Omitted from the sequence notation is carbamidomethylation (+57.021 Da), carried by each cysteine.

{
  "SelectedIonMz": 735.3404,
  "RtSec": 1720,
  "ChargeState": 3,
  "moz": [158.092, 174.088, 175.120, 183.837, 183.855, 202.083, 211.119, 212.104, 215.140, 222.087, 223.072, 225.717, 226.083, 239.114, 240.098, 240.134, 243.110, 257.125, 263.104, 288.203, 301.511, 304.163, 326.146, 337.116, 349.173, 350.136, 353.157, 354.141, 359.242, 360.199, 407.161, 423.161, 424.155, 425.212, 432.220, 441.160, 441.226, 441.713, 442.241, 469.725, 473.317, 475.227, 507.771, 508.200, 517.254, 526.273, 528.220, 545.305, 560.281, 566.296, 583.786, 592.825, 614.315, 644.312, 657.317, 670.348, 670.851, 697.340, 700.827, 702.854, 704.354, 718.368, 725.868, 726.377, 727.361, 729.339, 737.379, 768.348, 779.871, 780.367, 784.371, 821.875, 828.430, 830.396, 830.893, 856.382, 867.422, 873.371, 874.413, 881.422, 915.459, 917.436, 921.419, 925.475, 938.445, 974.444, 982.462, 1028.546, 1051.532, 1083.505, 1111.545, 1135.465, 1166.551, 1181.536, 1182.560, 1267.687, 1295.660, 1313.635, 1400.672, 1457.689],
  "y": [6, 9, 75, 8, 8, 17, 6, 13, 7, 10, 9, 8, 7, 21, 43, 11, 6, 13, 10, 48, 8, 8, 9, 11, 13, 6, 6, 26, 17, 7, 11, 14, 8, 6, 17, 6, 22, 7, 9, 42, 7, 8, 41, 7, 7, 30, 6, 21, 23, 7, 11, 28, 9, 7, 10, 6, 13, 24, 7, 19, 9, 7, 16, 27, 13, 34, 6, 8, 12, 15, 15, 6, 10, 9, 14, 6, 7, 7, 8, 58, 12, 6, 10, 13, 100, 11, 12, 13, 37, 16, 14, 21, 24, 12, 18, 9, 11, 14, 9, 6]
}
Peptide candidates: {"QQNSSTTGSFDLGPSHQQER": "99%"}
Chemical formula: C89H138N30O36
Calculated mass: 2202.9890 Da
Bonds covered: 17 of 19
Order not shown by the fragments: none
Annotation:
  175.120 y1
  304.163 y2
  432.220 y3
  560.281 y4
  697.340 y5
  349.173 y5^2
  784.371 y6
  881.422 y7
  938.445 y8
  469.725 y8^2
  1051.532 y9
  526.273 y9^2
  1166.551 y10
  583.786 y10^2
  1313.635 y11
  657.317 y11^2
  1400.672 y12
  700.827 y12^2
  1457.689 y13
  729.339 y13^2
  779.871 y14^2
  830.396 y15^2
  917.436 y17^2
  974.444 y18^2
  257.125 b2
  158.092 y1-NH3
  921.419 y8-NH3
  517.254 y9-H2O^2
  821.875 y15-NH3^2
  239.114 b2-H2O
  240.098 b2-NH3
  353.157 b3-H2O
  354.141 b3-NH3
  873.371 b9-H2O
  1135.465 b11-H2O
  174.088 int(NS-CO)
  202.083 int(NS)
  243.110 int(QN)
  263.104 int(FD)
  350.136 int(SFD)
  780.367 y14^2 13C
  830.893 y15^2 13C

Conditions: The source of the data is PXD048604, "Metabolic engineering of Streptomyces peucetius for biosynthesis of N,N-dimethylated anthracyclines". This sample is of Streptomyces peucetius subsp. caesius origin. The industrial Streptomyces peucetius strain G001 was engineered with aclarubicin and rhodomycin pathway genes and a dnrS deletion to produce N,N-dimethylated anthracyclines. Label-free quantitative proteomics of the engineered strain MAG304, grown in E1 medium and harvested after 2, 3 or 4 days, was used to check whether the P450 DoxA is abundant enough. The proteins underwent trypsin digestion. Instrument used: Q Exactive HF. Fragmentation used: HCD.